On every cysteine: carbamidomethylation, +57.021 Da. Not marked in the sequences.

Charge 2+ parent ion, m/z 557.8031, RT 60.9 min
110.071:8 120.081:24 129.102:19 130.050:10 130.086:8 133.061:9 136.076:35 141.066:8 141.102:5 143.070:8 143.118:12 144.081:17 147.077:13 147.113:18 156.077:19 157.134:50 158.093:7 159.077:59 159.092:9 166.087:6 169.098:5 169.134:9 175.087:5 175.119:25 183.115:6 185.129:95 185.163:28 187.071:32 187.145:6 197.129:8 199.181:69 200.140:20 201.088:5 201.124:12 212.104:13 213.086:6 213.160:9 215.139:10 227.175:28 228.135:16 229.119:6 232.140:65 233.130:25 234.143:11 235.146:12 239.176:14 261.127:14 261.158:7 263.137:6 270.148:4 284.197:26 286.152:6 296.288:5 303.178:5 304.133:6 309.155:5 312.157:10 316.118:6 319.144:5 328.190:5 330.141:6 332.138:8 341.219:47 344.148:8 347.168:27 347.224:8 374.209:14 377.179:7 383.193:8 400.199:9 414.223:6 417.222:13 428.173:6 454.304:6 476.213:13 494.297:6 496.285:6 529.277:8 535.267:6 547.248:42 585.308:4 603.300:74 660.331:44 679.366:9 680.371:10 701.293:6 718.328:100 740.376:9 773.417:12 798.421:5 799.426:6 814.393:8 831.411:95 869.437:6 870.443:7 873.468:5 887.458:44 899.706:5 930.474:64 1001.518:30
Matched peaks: 157.134 = a2, 158.093 = y1-17, 159.092 = imm W, 175.119 = y1, 185.129 = b2, 284.197 = b3, 286.152 = y2-17, 303.178 = y2, 400.199 = y3-17, 417.222 = y3, 494.297 = b5-18, 603.300 = y4, 680.371 = b6-18, 718.328 = y5, 814.393 = y6-17, 831.411 = y6, 930.474 = y7, 1001.518 = y8
Best match: LAVLDWNQR
Conf.: 0.99
Also possible: none close
Modified residues: none
Chemical formula: C50H79N15O14
Calculated monoisotopic mass: 1113.5931 Da
Matched intensity: 35%
Protein's organism: Homo sapiens
Measured neutral mass: 1113.592 Da

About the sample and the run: Sampled organism(s): Homo sapiens. Experimental condition: material: laser-microdissected kidney biopsy tissue (FFPE); clinical group: idiopathic nephrotic syndrome. The proteins underwent trypsin digestion. Run on Orbitrap Exploris 480, fragmented with HCD.